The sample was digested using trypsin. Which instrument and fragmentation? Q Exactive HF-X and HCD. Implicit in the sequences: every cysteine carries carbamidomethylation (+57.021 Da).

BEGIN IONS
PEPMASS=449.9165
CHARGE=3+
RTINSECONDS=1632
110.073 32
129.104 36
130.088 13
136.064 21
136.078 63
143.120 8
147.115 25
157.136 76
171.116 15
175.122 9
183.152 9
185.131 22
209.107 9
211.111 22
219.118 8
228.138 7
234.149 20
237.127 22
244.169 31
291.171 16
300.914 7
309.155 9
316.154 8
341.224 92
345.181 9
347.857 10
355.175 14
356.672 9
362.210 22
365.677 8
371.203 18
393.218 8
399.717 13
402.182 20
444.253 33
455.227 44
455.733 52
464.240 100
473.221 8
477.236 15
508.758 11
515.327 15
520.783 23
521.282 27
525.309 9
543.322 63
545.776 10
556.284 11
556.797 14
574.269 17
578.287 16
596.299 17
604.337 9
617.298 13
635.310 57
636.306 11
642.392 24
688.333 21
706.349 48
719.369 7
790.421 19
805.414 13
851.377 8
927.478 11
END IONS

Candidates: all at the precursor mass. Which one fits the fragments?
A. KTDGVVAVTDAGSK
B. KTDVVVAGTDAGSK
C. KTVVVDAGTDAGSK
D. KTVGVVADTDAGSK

B, namely KTDVVVAGTDAGSK.

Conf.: confident, 99%
Labelled peaks: b5 543.322 | y7 635.310 | y8 706.349 | y1-H2O 129.104 | b4 444.253 | y1 147.115 | b6 642.392 | y4 362.210 | y8-H2O 688.333 | y2 234.149 | y6 578.287 | y3 291.171 | y5 477.236 | a5 515.327 | y9 805.414 | y1-NH3 130.088 | y7-H2O 617.298 | b3 345.181 | y7-H2O^2+ 309.155 | b5-H2O 525.309 | TDV internal 316.154 | VAG internal 228.138